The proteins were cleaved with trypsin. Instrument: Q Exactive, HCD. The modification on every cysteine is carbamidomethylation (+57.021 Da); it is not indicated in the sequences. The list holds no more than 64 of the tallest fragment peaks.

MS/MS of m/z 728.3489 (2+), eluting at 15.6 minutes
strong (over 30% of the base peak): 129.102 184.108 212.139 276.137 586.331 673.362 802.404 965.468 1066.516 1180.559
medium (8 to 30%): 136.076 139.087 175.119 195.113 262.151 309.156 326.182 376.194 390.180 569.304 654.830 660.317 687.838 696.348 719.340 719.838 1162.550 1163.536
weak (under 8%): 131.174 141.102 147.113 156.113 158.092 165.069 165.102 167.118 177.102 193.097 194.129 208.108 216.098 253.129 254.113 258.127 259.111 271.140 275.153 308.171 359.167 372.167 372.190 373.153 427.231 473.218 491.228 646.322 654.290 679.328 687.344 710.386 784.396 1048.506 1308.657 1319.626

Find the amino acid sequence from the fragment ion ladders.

A neutral mass of 1454.683 Da follows from the precursor at m/z 728.3489 with charge 2+.

Reading the y ions from the C-terminus, with water plus a proton (19.018) as the start:
y1 175.119: +156.101 = R
y2 262.151: +87.032 = S
y3 376.194: +114.043 = N
y5 586.331: +210.137 = maybe L/I + P; order not shown
y6 673.362: +87.031 = S
y7 802.404: +129.042 = E
y8 965.468: +163.064 = Y
y9 1066.516: +101.048 = T
y10 1180.559: +114.043 = N
y11 1308.657: +128.098 = K
Last y -> MH+ (whole peptide): 147.03 = M(+15.99)

We read the b series from the N-terminus, starting from a proton (1.007):
b2 276.137: +275.130 = maybe F + Q, or K + M(+15.99); order not shown
b3 390.180: +114.043 = N
b4 491.228: +101.048 = T
b5 654.290: +163.062 = Y

What the steps support is M[+15.9949]KNTYES[210.137 Da]NSR; they leave the rest open.

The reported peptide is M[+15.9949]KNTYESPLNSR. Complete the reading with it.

210.137: PL, 210.137 by calculation
The peptide's calculated mass is 1454.682 Da.

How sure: almost certain, 99%
Ions assigned:
136.08 → imm. Y
158.09 → y1-NH3
175.12 → y1
212.14 → b2-CH4SO
216.10 → NT internal
258.13 → b2-H2O
259.11 → b2-NH3
262.15 → y2
276.14 → b2
326.18 → b3-CH4SO
359.17 → y3-NH3
372.17 → b3-H2O
373.15 → b3-NH3
376.19 → y3
390.18 → b3
427.23 → b4-CH4SO
473.22 → b4-H2O
491.23 → b4
569.30 → y5-NH3
586.33 → y5
646.32 → y11-NH3²⁺
654.29 → b5
654.83 → y11²⁺
673.36 → y6
696.35 → prec-CH4SO²⁺
719.34 → prec-H2O²⁺
719.84 → prec-NH3²⁺
784.40 → y7-H2O
802.40 → y7
965.47 → y8
1048.51 → y9-H2O
1066.52 → y9
1162.55 → y10-H2O
1163.54 → y10-NH3
1180.56 → y10
1308.66 → y11